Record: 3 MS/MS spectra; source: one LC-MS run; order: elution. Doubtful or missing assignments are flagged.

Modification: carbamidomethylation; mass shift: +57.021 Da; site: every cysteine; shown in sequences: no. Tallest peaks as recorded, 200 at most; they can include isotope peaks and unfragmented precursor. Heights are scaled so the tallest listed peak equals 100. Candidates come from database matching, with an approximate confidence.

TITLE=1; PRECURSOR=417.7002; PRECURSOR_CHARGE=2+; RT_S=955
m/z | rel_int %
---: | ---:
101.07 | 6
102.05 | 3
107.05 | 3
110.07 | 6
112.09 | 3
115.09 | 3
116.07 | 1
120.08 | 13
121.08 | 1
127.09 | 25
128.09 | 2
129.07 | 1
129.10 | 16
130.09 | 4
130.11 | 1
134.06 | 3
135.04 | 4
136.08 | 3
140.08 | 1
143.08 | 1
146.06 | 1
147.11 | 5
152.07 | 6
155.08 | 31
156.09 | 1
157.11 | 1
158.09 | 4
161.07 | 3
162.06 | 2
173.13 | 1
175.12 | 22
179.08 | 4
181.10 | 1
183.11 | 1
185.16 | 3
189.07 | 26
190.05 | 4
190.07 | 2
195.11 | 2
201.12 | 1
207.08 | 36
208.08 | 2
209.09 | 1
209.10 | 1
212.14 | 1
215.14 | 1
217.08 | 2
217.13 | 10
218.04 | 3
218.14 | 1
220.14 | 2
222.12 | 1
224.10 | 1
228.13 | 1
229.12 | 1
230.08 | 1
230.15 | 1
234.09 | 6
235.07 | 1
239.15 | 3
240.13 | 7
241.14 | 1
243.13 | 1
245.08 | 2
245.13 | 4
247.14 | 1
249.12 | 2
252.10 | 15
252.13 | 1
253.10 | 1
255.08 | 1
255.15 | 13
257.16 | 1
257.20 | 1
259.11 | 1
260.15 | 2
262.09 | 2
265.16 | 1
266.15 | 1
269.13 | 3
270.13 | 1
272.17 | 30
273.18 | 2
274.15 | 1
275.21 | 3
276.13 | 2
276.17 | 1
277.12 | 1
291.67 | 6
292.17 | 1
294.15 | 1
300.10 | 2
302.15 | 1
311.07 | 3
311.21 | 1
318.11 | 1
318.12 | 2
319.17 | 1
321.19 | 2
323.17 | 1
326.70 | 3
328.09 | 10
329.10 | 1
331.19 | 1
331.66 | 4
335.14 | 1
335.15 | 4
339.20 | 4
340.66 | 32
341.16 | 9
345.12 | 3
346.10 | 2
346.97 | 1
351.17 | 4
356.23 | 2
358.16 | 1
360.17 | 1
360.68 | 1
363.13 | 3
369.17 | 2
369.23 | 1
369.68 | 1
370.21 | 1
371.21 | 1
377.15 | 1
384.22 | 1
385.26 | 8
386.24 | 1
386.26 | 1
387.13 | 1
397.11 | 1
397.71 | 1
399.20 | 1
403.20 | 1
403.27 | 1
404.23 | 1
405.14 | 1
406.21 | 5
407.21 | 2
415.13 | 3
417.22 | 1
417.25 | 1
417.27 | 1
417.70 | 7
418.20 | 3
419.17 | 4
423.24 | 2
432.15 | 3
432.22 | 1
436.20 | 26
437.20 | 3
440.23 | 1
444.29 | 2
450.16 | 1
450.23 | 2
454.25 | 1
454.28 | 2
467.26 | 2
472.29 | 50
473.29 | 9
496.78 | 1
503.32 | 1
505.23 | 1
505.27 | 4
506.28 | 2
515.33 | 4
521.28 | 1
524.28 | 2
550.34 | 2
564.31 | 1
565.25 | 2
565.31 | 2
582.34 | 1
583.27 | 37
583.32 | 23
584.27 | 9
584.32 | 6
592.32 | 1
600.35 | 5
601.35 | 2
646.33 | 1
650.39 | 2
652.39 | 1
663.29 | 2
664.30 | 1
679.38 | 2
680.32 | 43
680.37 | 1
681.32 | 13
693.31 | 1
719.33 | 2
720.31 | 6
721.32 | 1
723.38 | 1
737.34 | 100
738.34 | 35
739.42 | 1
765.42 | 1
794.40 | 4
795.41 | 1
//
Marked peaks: 175.12 = y1; 335.15 = y2; 436.20 = y3; 583.27 = y4; 680.32 = y5; 340.66 = y5^2; 737.34 = y6; 369.17 = y6^2; 155.08 = b2; 252.13 = b3; 399.20 = b4; 157.11 = y1-18; 158.09 = y1-17; 318.12 = y2-17; 565.25 = y4-18; 663.29 = y5-17; 331.66 = y5-18^2; 719.33 = y6-18; 720.31 = y6-17; 360.17 = y6-18^2; 127.09 = a2; 371.21 = a4; 417.70 = p^2; 217.13 = internal PF-28; 245.13 = internal PF; 249.12 = internal FT; 262.09 = internal TC; 302.15 = internal GPF; 403.20 = internal GPFT; 112.09 = imm. R-17; 120.08 = imm. F; 121.08 = imm. F isotope; 128.09 = a2 isotope; 156.09 = b2 isotope; 218.14 = internal PF-28 isotope; 341.16 = y5^2 isotope; 369.68 = y6^2 isotope; 418.20 = p^2 isotope; 437.20 = y3 isotope; 584.27 = y4 isotope; 664.30 = y5-17 isotope; 681.32 = y5 isotope; 721.32 = y6-17 isotope; 738.34 = y6 isotope
Shortlist:
* PGPFTCR [0.99]
Molecular formula: C36H55N11O10S; Calculated monoisotopic mass: 833.3854 Da; Protein match: Alpha-1B-glycoprotein (A1bg, Q19LI2); Protein positions: 287-293

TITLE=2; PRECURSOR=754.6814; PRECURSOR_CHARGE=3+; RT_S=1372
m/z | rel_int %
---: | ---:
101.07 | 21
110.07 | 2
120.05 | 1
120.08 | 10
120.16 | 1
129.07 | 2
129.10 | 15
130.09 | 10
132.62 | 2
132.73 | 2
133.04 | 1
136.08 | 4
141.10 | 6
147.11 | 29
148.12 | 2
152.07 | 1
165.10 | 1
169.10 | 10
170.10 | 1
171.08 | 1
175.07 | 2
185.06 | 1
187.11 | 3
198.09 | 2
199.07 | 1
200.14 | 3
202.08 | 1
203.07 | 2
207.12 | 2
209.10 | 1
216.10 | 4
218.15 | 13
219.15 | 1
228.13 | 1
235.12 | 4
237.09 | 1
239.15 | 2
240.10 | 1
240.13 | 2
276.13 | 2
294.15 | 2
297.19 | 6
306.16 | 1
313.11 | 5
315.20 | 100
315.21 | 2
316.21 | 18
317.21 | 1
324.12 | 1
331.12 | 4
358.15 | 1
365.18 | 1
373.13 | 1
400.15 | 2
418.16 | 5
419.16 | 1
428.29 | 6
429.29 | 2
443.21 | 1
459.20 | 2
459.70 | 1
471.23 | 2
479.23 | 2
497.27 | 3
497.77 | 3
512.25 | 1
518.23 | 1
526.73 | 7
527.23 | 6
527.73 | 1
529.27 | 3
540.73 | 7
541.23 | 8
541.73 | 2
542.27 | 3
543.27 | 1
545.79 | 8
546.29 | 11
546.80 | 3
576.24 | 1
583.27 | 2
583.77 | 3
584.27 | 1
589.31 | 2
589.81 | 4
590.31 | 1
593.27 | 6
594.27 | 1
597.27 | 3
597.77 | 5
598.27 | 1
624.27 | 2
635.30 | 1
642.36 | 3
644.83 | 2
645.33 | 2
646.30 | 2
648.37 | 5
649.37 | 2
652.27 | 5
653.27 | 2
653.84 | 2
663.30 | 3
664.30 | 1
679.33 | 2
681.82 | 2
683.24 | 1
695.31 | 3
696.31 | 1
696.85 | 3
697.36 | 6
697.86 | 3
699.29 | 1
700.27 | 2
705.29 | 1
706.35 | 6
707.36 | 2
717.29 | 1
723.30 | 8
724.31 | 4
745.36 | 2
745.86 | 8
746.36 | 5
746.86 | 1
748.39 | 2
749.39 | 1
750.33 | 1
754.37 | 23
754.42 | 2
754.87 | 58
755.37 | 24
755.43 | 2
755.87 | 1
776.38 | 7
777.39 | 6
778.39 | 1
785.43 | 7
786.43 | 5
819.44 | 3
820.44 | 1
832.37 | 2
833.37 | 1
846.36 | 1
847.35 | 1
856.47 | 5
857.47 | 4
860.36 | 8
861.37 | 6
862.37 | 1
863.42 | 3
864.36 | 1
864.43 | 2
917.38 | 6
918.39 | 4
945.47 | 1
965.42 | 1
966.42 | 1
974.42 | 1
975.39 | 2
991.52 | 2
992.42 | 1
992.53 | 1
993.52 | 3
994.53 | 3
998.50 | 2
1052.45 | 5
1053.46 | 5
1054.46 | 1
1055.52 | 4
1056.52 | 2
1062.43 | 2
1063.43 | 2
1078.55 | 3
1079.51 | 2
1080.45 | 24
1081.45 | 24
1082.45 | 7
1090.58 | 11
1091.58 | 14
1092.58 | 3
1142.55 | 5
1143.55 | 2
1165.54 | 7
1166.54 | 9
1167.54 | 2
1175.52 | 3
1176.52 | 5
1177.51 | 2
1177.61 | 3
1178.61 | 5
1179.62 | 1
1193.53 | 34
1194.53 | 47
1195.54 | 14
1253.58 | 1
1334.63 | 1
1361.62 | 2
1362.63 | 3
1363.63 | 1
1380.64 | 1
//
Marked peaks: 147.11 = y1; 998.50 = y8; 1055.52 = y9; 1142.55 = y10; 717.29 = b6; 864.36 = b7; 992.42 = b8; 129.10 = y1-18; 130.09 = y1-17; 1253.58 = y11-17; 1380.64 = y12-18; 239.15 = b2-18; 240.13 = b2-17; 120.08 = b2-18^2; 699.29 = b6-18; 700.27 = b6-17; 846.36 = b7-18; 847.35 = b7-17; 974.42 = b8-18; 975.39 = b8-17; 624.27 = b11-17^2; 705.29 = b12-18^2; 101.07 = a1; 133.04 = imm. C(cam); 136.08 = imm. Y; 148.12 = y1 isotope; 1056.52 = y9 isotope; 1143.55 = y10 isotope
Shortlist:
* QKENGCFQQSGYLLNNAM(+31.99)K [0.30]

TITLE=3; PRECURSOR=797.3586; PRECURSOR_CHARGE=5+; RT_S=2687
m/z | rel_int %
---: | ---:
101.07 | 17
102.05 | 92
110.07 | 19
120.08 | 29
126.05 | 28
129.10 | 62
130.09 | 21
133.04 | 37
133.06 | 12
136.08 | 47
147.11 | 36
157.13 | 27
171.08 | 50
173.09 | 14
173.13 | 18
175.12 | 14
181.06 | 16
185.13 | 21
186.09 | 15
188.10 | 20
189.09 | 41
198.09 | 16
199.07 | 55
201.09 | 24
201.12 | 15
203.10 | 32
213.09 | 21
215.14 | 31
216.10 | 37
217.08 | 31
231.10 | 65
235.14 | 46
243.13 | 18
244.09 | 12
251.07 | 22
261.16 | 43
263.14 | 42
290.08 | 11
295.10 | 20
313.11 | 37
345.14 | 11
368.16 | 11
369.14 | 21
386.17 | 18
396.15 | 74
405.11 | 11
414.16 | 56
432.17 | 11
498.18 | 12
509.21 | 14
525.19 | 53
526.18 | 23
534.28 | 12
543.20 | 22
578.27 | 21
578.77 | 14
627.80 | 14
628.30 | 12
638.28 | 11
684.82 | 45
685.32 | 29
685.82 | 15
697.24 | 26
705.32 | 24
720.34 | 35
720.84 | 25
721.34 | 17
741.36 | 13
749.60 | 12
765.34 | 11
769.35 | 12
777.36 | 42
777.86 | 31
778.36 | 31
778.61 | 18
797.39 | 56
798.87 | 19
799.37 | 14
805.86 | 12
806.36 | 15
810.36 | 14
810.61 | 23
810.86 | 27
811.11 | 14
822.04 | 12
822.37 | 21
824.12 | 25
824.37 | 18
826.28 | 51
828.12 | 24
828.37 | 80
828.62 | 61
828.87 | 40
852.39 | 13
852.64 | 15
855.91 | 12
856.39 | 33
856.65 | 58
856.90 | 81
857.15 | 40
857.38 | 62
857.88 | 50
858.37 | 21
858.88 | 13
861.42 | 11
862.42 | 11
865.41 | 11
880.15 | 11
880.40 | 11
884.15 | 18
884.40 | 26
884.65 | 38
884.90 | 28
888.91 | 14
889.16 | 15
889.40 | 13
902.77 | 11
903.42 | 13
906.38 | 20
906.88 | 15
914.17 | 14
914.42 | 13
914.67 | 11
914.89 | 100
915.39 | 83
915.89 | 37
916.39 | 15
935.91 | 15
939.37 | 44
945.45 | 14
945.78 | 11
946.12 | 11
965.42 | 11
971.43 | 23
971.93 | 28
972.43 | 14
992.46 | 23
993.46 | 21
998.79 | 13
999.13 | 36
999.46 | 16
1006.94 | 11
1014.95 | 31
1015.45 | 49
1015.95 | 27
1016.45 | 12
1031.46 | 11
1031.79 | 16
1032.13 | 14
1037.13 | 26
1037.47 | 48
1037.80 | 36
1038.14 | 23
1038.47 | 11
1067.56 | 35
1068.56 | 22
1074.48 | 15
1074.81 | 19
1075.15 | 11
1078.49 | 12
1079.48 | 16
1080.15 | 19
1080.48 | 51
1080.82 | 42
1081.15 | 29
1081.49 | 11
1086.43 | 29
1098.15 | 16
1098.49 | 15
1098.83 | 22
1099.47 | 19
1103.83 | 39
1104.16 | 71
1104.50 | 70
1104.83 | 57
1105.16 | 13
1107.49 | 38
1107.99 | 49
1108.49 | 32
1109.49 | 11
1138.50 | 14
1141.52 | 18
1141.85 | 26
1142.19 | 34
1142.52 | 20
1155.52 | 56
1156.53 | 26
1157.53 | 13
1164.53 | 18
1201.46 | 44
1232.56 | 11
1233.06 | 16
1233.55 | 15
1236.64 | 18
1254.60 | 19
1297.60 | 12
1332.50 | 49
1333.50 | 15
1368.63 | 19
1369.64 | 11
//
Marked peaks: 147.11 = y1; 261.16 = y2; 705.32 = y5; 861.42 = y6; 992.46 = y7; 1155.52 = y8; 578.27 = y8^2; 1254.60 = y9; 627.80 = y9^2; 1368.63 = y10; 684.82 = y10^2; 720.34 = y11^2; 777.36 = y12^2; 857.38 = y13^2; 914.89 = y14^2; 971.43 = y15^2; 1014.95 = y16^2; 1107.49 = y18^2; 1232.56 = y20^2; 822.04 = y20^3; 945.45 = y23^3; 998.79 = y24^3; 1037.13 = y25^3; 1080.15 = y26^3; 1103.83 = y27^3; 1141.52 = y28^3; 217.08 = b2; 432.17 = b4; 129.10 = y1-18; 130.09 = y1-17; 1138.50 = y8-17; 906.38 = y14-17^2; 199.07 = b2-18; 313.11 = b3-18; 414.16 = b4-18; 543.20 = b5-18; 102.05 = a1; 189.09 = a2; 345.14 = internal NTE; 405.11 = internal EDC; 101.07 = imm. Q; 110.07 = imm. H; 133.04 = imm. C(cam); 136.08 = imm. Y; 578.77 = y8^2 isotope; 628.30 = y9^2 isotope; 685.32 = y10^2 isotope; 685.82 = y10^2 2nd isotope; 720.84 = y11^2 isotope; 721.34 = y11^2 2nd isotope; 777.86 = y12^2 isotope; 778.36 = y12^2 2nd isotope; 822.37 = y20^3 isotope; 857.88 = y13^2 isotope; 858.37 = y13^2 2nd isotope; 858.88 = y13^2 3rd isotope; 862.42 = y6 isotope; 906.88 = y14-17^2 isotope; 915.39 = y14^2 isotope; 915.89 = y14^2 2nd isotope; 916.39 = y14^2 3rd isotope; 945.78 = y23^3 isotope; 946.12 = y23^3 2nd isotope; 971.93 = y15^2 isotope; 972.43 = y15^2 2nd isotope; 993.46 = y7 isotope; 999.13 = y24^3 isotope; 999.46 = y24^3 2nd isotope; 1015.45 = y16^2 isotope; 1015.95 = y16^2 2nd isotope; 1016.45 = y16^2 3rd isotope; 1037.47 = y25^3 isotope; 1037.80 = y25^3 2nd isotope; 1038.14 = y25^3 3rd isotope; 1080.48 = y26^3 isotope; 1080.82 = y26^3 2nd isotope; 1081.15 = y26^3 3rd isotope; 1104.16 = y27^3 isotope; 1104.50 = y27^3 2nd isotope; 1104.83 = y27^3 3rd isotope; 1107.99 = y18^2 isotope; 1108.49 = y18^2 2nd isotope; 1141.85 = y28^3 isotope; 1142.19 = y28^3 2nd isotope; 1142.52 = y28^3 3rd isotope; 1156.53 = y8 isotope; 1157.53 = y8 2nd isotope; 1233.06 = y20^2 isotope; 1233.55 = y20^2 2nd isotope; 1369.64 = y10 isotope
Shortlist:
* ESNTELAEDCEIKHLGQSLDCNANVYMRPW(+31.99)ENK [0.85]
Molecular formula: C165H256N48O61S3; Calculated monoisotopic mass: 3981.7568 Da; Protein match: Kininogen-1 (Kng1, O08677); Protein positions: 330-362

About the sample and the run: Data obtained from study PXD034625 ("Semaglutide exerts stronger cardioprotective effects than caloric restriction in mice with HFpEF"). Source organism: Mus musculus. Protease for the digest: trypsin. The peptide ions were fragmented by HCD.